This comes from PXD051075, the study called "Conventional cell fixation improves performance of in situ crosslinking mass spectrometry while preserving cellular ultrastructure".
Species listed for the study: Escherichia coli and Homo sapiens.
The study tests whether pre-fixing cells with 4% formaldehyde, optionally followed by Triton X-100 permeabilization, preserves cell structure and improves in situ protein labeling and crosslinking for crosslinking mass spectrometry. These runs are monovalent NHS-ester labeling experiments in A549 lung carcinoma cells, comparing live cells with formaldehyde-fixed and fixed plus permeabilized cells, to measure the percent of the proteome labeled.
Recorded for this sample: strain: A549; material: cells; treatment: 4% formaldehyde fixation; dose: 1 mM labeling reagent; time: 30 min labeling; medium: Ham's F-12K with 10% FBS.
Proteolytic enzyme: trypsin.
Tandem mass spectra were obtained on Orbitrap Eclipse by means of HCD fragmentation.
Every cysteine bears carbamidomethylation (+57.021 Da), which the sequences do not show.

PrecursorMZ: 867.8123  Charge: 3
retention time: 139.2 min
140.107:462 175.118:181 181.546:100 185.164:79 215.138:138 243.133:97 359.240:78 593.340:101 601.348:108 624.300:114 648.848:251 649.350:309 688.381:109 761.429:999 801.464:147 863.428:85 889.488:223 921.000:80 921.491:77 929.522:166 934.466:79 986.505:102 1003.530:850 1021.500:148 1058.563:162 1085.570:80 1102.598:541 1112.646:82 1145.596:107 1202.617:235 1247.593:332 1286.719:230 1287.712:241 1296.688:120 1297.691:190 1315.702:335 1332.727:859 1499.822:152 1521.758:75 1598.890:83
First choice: RLTVMSLQESGLK(prop)VNQPASFAIR (prob. 90%)
Mods: propionylation on K13
Molecular formula: C114H193N33O34S
Calculated mass: 2600.4108 Da
Error: +1.6 ppm
Bonds covered: 15 of 22
Annotation:
y1	175.118
internal LT	215.138
y3	359.240
y5	593.340
b5	601.348
b12-H2O 2+	649.350
b6	688.381
y7	761.429
b7	801.464
y8	889.488
b16 2+	921.000
b8	929.522
y9-NH3	986.505
y9	1003.530
b9	1058.563
y10-NH3	1085.570
y10	1102.598
b10	1145.596
b11	1202.617
y11	1286.719
a12	1287.712
b12-H2O	1297.691
b12	1315.702
b13	1499.822
b14	1598.890